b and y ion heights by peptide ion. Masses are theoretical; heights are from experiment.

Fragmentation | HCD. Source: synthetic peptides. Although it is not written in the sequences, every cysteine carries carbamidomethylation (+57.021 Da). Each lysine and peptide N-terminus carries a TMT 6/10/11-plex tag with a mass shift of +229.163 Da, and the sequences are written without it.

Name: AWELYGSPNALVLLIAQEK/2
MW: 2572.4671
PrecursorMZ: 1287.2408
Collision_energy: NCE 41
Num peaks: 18
301.207 55 b(1)
376.276 39 y(1)
487.287 33 b(2)
505.318 16 y(2)
616.329 100 b(3)
633.377 13 y(3)
704.414 19 y(4)
729.413 50 b(4)
817.498 10 y(5)
892.477 25 b(5)
930.582 7 y(6)
949.498 21 b(6)
1036.530 33 b(7)
1043.666 7 y(7)
1142.735 2 y(8)
1247.626 6 b(9)
1318.663 7 b(10)
1431.747 3 b(11)

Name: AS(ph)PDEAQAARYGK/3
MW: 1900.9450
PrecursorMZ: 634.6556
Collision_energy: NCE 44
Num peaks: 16
301.207 100 b(1)
376.276 79 y(1)
412.253 10 y(5)²⁺
433.297 98 y(2)
447.772 13 y(6)²⁺
468.206 12 b(2)
511.801 6 y(7)²⁺
547.319 40 y(8)²⁺
596.361 91 y(3)
611.841 72 y(9)²⁺
669.354 10 y(10)²⁺
680.285 14 b(4)
717.881 41 y(11)²⁺
809.328 11 b(5)
880.365 6 b(6)
1222.674 5 y(9)

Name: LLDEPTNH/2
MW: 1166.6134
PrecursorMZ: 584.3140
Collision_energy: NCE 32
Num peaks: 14
156.077 100 y(1)
270.120 34 y(2)
343.254 13 b(1)
371.167 4 y(3)
456.338 13 b(2)
468.220 23 y(4)
571.365 74 b(3)
597.263 9 y(5)
700.408 81 b(4)
712.290 2 y(6)
797.461 7 b(5)
825.374 2 y(7)
898.508 25 b(6)
1012.551 43 b(7)

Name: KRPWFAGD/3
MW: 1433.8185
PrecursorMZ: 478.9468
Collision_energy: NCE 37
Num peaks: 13
134.045 100 y(1)
191.066 87 y(2)
262.103 11 y(3)
294.218 6 b(1)²⁺
372.268 18 b(2)²⁺
409.172 4 y(4)
420.795 24 b(3)²⁺
513.834 39 b(4)²⁺
587.368 65 b(5)²⁺
622.887 30 b(6)²⁺
651.398 17 b(7)²⁺
692.304 4 y(6)
848.405 1 y(7)

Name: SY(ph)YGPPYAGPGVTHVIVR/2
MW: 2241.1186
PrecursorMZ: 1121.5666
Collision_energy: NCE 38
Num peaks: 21
175.119 87 y(1)
274.187 24 y(2)
317.202 86 b(1)
387.271 27 y(3)
486.340 23 y(4)
560.232 49 b(2)
623.399 25 y(5)
723.295 75 b(3)
724.446 33 y(6)
731.912 22 y(14)²⁺
780.317 100 b(4)
877.369 15 b(5)
977.589 46 y(9)
1034.611 77 y(10)
1105.648 42 y(11)
1137.486 38 b(7)
1208.523 24 b(8)
1265.544 22 b(9)
1365.764 41 y(13)
1462.817 48 y(14)
1519.838 43 y(15)

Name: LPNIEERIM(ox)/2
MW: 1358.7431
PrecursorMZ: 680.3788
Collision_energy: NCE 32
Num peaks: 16
166.053 7 y(1)
279.137 5 y(2)
343.254 76 b(1)
435.238 4 y(3)
509.255 3 y(8)²⁺
541.314 34 b(7)²⁺
554.350 9 b(3)
564.281 18 y(4)
597.856 13 b(8)²⁺
667.434 12 b(4)
693.324 3 y(5)
796.477 32 b(5)
806.408 2 y(6)
920.451 3 y(7)
925.519 14 b(6)
1017.503 100 y(8)

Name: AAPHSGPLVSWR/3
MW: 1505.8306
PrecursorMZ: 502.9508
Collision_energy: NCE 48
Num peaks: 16
175.119 11 y(1)
301.207 28 b(1)
303.682 4 b(4)²⁺
347.198 3 b(5)²⁺
361.198 3 y(2)
372.244 100 b(2)
375.708 3 b(6)²⁺
424.235 2 b(7)²⁺
448.230 4 y(3)
469.297 11 b(3)
547.299 5 y(4)
606.356 1 b(4)
660.383 3 y(5)
757.436 2 y(6)
814.457 3 y(7)
901.489 3 y(8)

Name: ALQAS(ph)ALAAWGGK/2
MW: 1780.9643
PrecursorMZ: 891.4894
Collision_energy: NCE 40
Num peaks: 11
301.207 96 b(1)
376.276 100 y(1)
414.291 88 b(2)
433.297 46 y(2)
490.319 66 y(3)
542.350 83 b(3)
613.387 21 b(4)
676.398 56 y(4)
747.435 44 y(5)
818.472 38 y(6)
931.556 16 y(7)

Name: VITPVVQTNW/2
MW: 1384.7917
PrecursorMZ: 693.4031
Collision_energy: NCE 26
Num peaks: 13
205.097 9 y(1)
319.140 15 y(2)
329.239 4 b(1)
420.188 10 y(3)
442.323 8 b(2)
543.370 27 b(3)
548.246 8 y(4)
739.492 100 b(5)
838.560 97 b(6)
843.436 4 y(7)
966.619 54 b(7)
1067.666 34 b(8)
1181.709 8 b(9)

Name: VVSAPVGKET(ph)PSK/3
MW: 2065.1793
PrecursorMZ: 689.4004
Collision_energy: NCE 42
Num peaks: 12
329.239 94 b(1)
376.276 47 y(1)
428.307 48 b(2)
463.308 14 y(2)
515.339 57 b(3)
560.361 100 y(3)
586.376 55 b(4)
598.892 11 b(8)²⁺
663.413 29 b(9)²⁺
683.429 8 b(5)
782.497 7 b(6)
839.519 4 b(7)

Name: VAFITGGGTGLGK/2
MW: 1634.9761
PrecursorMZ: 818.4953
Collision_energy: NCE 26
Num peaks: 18
329.239 100 b(1)
376.276 21 y(1)
400.276 75 b(2)
433.297 43 y(2)
488.785 2 y(9)²⁺
546.381 8 y(3)
547.344 70 b(3)
603.403 21 y(4)
660.428 75 b(4)
704.450 11 y(5)
761.476 48 b(5)
875.519 49 b(7)
932.540 6 b(8)
976.562 51 y(9)
1033.588 6 b(9)
1089.646 15 y(10)
1203.693 5 b(11)
1236.715 10 y(11)